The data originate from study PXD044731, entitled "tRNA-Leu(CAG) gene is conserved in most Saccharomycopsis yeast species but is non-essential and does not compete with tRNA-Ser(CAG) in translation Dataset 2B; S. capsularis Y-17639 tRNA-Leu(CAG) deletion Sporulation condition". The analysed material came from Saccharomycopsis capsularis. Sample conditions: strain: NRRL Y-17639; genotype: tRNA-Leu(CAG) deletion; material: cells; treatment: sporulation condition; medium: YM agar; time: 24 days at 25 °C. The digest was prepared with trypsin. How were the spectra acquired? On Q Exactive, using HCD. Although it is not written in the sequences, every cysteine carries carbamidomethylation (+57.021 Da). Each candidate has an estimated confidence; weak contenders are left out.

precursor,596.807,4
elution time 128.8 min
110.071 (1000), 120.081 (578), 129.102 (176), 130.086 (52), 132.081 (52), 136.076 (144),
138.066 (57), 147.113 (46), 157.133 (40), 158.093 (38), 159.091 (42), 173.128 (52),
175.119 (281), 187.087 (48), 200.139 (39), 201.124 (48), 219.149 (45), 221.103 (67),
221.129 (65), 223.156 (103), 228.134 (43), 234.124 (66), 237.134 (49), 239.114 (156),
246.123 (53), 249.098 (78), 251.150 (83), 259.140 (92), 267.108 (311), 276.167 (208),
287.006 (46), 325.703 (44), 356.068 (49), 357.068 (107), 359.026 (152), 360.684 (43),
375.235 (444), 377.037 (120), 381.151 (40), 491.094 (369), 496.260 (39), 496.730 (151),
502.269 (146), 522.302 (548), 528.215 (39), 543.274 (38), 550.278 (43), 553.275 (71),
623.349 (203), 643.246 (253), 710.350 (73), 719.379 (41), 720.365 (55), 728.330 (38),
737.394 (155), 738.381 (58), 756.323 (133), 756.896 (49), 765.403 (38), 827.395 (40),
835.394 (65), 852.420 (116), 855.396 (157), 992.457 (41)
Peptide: HEGGFDLVHIKDALDNTFVTR, very strong, 99%
Theoretical neutral mass: 2383.1921 Da
Cleavages seen: 16 of 20
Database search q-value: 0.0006
Order taken from the database: H1-E2, K11-A13
Assignments: imm. H at 110.071, imm. F at 120.081, y4 at 522.302, y3 at 375.235, b2 at 267.108, y1 at 175.119, b6 at 643.246, y2 at 276.167, y5 at 623.349, b8 at 855.396, a2 at 239.114, y6 at 737.394, b9^2 at 496.730, b7 at 756.323, y7 at 852.420, int. HI-CO at 223.156, y2-NH3 at 259.140, int. HI at 251.150, b2-H2O at 249.098, b13^2 at 710.350, b10^2 at 553.275, y7-NH3 at 835.394, y6-NH3 at 720.365, int. VT-CO at 173.128, y13-NH3^2 at 756.896, int. VH at 237.134, int. VT at 201.124, y6-NH3^2 at 360.684, y6-H2O at 719.379, b9 at 992.457, b4 at 381.151, b5 at 528.215, y13^2 at 765.403, y1-NH3 at 158.093, a7 at 728.330